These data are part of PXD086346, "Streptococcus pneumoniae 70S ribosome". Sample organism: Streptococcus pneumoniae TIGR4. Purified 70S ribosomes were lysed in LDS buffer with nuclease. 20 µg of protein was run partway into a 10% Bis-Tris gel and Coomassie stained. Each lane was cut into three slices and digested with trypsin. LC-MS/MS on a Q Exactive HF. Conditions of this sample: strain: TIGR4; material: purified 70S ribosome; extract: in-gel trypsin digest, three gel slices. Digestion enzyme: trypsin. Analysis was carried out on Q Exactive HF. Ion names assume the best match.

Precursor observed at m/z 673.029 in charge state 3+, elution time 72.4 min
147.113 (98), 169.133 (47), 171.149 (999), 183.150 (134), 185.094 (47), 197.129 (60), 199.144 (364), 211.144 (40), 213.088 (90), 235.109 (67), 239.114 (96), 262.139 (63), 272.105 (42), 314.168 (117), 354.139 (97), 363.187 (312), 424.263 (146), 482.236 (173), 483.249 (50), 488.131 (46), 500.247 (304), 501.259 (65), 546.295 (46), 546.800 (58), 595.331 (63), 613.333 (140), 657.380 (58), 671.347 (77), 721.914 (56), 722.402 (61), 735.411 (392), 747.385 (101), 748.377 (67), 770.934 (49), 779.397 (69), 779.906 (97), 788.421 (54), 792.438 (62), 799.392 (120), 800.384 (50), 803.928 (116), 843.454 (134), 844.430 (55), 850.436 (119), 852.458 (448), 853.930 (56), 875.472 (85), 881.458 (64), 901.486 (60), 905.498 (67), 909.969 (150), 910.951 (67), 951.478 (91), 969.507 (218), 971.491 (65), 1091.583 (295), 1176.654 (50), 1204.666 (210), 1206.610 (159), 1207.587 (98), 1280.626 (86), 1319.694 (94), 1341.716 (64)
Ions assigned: 147.113 = y1 | 169.133 = internal PV-CO | 171.149 = a2 | 183.150 = internal PL-CO | 197.129 = internal PV | 199.144 = b2 | 211.144 = internal PL | 213.088 = internal DP | 239.114 = internal HT | 262.139 = y2 | 314.168 = b3 | 354.139 = internal HTD | 363.187 = y3 | 424.263 = internal PLGR | 482.236 = y4-H2O | 500.247 = y4 | 613.333 = y5 | 747.385 = y14(2+) | 799.392 = y7 | 803.928 = y15(2+) | 843.454 = y16-H2O(2+) | 852.458 = y16(2+) | 909.969 = y17(2+) | 951.478 = y9-H2O | 969.507 = y9 | 1280.626 = y12
Peptide: VVDPLGRPVDGLGEIHTDK
Probability correct: 0.99
Molecular formula: C88H145N25O29; Calculated mass: 2016.0640 Da; Matched intensity: 60%; Bonds covered: 12 of 18; Residues whose order the peaks leave open: G6-R7, P8-D10, G11-L12, G13-E14